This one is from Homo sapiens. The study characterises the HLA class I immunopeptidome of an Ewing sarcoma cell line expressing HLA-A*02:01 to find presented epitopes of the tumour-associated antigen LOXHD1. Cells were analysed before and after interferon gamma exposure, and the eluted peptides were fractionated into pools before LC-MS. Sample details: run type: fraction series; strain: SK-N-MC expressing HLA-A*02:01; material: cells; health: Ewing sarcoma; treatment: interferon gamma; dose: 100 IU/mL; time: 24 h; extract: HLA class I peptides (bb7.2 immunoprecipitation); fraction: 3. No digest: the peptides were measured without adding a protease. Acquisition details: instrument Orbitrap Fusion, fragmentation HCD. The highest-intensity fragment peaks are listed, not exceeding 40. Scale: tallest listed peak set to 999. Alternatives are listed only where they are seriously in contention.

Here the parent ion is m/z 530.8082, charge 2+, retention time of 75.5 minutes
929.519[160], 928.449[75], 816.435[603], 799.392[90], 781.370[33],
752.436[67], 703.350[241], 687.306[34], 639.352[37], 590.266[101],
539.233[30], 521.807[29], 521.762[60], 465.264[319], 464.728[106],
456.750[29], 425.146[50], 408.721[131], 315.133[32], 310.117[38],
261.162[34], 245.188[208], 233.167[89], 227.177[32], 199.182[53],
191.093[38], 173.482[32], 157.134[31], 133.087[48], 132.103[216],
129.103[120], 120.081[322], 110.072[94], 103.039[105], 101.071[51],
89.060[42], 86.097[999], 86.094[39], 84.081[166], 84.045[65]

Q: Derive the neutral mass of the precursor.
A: That works out to 1059.602 Da: (m/z − 1.00728) × 2.

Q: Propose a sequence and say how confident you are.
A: KM(ox)DQALLLI
Probability: 0.98

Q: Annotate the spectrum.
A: imm L/I (86.10); b7 (816.44); b8++ (465.26); b6 (703.35); y1 (132.10); y2 (245.19); imm K-NH3 (84.08); b8 (929.52); b7++ (408.72); b5 (590.27); b7-CH4SO (752.44); imm Q-NH3 (84.05); imm Q (101.07); b6-CH4SO (639.35); y2-H2O (227.18); DQA internal (315.13); precursor-H2O++ (521.81); b8-NH3++ (456.75)

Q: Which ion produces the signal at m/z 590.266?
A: The signal at m/z 590.266 is annotated b5: the first 5 residues (KMDQA), charge 1+.